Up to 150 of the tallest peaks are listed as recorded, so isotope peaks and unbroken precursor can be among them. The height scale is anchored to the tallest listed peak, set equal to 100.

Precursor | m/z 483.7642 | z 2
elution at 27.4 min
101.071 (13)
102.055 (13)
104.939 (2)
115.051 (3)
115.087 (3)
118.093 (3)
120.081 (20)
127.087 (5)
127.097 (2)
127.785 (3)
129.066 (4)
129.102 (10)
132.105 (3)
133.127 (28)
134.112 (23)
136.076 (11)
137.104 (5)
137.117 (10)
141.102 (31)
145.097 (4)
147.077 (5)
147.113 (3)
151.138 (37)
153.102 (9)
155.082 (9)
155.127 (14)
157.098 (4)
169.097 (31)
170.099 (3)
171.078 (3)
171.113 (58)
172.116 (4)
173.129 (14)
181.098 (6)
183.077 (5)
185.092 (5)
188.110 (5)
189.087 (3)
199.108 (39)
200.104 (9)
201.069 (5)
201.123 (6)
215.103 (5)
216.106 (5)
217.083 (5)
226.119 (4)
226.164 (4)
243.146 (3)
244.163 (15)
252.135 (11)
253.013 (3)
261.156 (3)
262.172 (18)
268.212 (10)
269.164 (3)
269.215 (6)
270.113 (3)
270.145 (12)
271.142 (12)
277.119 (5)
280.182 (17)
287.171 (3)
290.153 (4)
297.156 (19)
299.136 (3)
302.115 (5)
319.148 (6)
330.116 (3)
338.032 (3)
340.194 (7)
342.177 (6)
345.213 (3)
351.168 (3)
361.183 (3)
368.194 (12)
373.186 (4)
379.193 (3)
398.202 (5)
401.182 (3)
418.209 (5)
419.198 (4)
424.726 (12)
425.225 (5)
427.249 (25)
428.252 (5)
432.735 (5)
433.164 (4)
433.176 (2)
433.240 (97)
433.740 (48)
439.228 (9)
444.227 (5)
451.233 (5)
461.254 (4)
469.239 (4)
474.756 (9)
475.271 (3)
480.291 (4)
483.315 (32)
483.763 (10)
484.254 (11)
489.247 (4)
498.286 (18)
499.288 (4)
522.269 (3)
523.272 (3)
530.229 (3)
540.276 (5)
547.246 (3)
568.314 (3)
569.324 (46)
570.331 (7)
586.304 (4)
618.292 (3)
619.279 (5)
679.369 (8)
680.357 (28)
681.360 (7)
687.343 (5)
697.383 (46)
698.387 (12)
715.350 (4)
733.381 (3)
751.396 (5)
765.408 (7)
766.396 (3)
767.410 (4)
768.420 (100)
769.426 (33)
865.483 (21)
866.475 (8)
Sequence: TPAQAAFEK[Label:2H(4)] - secure, 99%
Chemical formula: C43H63[2H]4N11O14; Calculated monoisotopic mass: 965.5120 Da; Mass error: +1.9 ppm; Explained intensity: 70%; Bonds covered: 8 of 8; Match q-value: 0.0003; Neutral mass: 965.514 Da
Annotation:
151.138 → y1
280.182 → y2
427.249 → y3
498.286 → y4
569.324 → y5
697.383 → y6
768.420 → y7
433.240 → y8 2+
199.108 → b2
270.145 → b3
398.202 → b4
469.239 → b5
540.276 → b6
687.343 → b7
133.127 → y1-H2O
134.112 → y1-NH3
262.172 → y2-H2O
679.369 → y6-H2O
680.357 → y6-NH3
751.396 → y7-NH3
424.726 → y8-NH3 2+
181.098 → b2-H2O
252.135 → b3-H2O
451.233 → b5-H2O
522.269 → b6-H2O
171.113 → a2
474.756 → precursor-H2O 2+
483.763 → precursor 2+
141.102 → int PA-CO
169.097 → int PA
200.104 → int AQ
271.142 → int AQA
277.119 → int FE
297.156 → int PAQ
342.177 → int AQAA
368.194 → int PAQA
418.209 → int QAAF
439.228 → int PAQAA
101.071 → imm(Q)
102.055 → imm(E)
120.081 → imm(F)
170.099 → int PA isotope
172.116 → a2 isotope
425.225 → y8-NH3 2+ isotope
428.252 → y3 isotope
433.740 → y8 2+ isotope
499.288 → y4 isotope
570.331 → y5 isotope
681.360 → y6-NH3 isotope
698.387 → y6 isotope
769.426 → y7 isotope

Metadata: The sample material stems from Homo sapiens. SILAC HAP1 lysates (RIPA, 500 mM NaCl, sonication) pooled 1:1:1, acetone precipitated, trypsin digested; diGly antibody or TiO2 enrichment, SCX fractionation, StageTips; nanoLC C18 55 cm, DDA top15 HCD on Orbitrap. Conditions of this sample: strain: HAP1; material: cells; dose: 5 µM; time: 4 hours; extract: diGly (ubiquitin remnant) peptide enrichment. Digest: trypsin. Mass spectrometer Q Exactive Plus, fragmentation HCD.